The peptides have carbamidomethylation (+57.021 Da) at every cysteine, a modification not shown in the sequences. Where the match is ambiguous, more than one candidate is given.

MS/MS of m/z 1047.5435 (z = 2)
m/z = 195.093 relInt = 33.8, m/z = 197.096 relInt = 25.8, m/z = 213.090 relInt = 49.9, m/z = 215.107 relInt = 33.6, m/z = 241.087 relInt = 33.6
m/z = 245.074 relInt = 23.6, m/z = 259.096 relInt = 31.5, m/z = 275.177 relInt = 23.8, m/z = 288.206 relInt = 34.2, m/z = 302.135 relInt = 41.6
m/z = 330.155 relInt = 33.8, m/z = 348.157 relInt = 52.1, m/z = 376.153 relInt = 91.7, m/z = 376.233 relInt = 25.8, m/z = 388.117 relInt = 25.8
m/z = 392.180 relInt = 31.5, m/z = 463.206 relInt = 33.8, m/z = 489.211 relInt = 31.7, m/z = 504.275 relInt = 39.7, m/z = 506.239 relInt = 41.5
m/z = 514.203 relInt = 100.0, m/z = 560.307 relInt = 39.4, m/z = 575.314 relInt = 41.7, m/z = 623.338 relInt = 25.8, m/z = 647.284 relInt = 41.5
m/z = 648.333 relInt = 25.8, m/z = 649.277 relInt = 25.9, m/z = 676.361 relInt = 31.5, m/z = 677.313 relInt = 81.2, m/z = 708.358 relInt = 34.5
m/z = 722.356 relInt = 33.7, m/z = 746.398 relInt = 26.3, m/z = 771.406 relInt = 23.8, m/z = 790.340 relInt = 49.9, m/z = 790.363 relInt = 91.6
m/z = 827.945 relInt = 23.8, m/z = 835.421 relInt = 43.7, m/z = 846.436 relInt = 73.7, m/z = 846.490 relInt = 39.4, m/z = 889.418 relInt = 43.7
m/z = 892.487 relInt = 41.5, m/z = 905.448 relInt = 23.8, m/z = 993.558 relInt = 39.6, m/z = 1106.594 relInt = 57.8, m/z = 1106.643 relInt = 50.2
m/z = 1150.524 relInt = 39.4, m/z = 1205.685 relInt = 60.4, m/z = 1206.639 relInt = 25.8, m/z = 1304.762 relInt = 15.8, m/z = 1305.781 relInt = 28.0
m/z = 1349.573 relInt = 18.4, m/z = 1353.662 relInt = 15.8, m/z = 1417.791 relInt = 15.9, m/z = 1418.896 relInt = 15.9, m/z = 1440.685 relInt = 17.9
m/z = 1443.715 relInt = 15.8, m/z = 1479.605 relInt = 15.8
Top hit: (+42.01)-TASPDYLVVLFGITAGATGAK
Conf.: 0.90
Modified residues: acetylation on the N-terminus
Formula: C96H152N22O30
Monoisotopic mass: 2093.1045 Da
Precursor mass error: -15.3 ppm
Explained intensity: 20%
Backbone bonds with an ion: 8 of 20
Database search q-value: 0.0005
Taxon: Homo sapiens
Measured neutral mass: 2093.072 Da
Order not shown by the fragments: T1-A2, P4-L7, V9-I13, G16-T18, G19-K21
Labelled peaks: [(275.177, "y3+"), (504.275, "y6+"), (575.314, "y7+"), (676.361, "y8+"), (1205.685, "y13+"), (1304.762, "y14+"), (215.107, "b2+"), (302.135, "b3+"), (790.363, "b7+"), (889.418, "b8+")]

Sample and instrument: The sample is from Homo sapiens. Conditions of this sample: strain: 201B7 induced pluripotent stem cell line (passage 32); material: cell lysate tryptic digest. Digestion enzyme: trypsin. Mass spectrometer used: TripleTOF 5600.